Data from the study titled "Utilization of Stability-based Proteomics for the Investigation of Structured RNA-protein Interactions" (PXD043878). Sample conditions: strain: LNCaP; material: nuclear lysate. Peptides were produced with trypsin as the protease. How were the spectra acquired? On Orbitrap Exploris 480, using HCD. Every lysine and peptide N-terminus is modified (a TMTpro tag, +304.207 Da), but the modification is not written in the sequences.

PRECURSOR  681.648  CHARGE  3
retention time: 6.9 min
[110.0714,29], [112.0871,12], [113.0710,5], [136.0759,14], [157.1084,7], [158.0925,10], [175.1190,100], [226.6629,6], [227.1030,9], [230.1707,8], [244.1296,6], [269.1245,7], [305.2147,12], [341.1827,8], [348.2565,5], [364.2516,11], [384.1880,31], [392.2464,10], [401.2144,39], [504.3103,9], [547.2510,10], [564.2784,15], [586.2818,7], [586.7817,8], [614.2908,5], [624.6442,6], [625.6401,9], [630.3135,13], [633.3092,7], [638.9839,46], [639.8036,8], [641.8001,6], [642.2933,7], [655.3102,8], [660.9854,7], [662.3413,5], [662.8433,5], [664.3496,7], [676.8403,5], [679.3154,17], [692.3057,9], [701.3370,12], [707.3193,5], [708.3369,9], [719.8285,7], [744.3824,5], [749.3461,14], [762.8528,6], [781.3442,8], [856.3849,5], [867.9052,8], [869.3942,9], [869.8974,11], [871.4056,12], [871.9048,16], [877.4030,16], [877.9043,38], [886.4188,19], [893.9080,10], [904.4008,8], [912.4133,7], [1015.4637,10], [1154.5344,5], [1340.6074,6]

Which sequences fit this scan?
SM[Oxidation]M[Oxidation]GEREGQHYPER
Confidence in the match: very high

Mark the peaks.
y1 = 175.1190, y3 = 401.2144, y4 = 564.2784, y5 = 701.3370, y7 = 886.4188, y8 = 1015.4637, y9(2+) = 586.2818, y11(2+) = 679.3154, b1 = 392.2464, y1-18 = 157.1084, y1-17 = 158.0925, y3-17 = 384.1880, y4-17 = 547.2510, y7-17 = 869.3942, y9-17 = 1154.5344, y10-18(2+) = 641.8001, y10-17(2+) = 642.2933, y11-17 = 1340.6074, a1 = 364.2516, internal-PE = 227.1030, imm H = 110.0714, imm R-17 = 112.0871, imm Y = 136.0759, tag ion = 305.2147, y9(2+)+i = 586.7817

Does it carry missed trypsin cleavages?
1 missed, following R6.

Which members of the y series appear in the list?
y1, y3, y4, y5, y7, y8, y9 and y11.

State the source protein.
Scaffold attachment factor B1 (SAFB, Q15424), residues 770 to 783.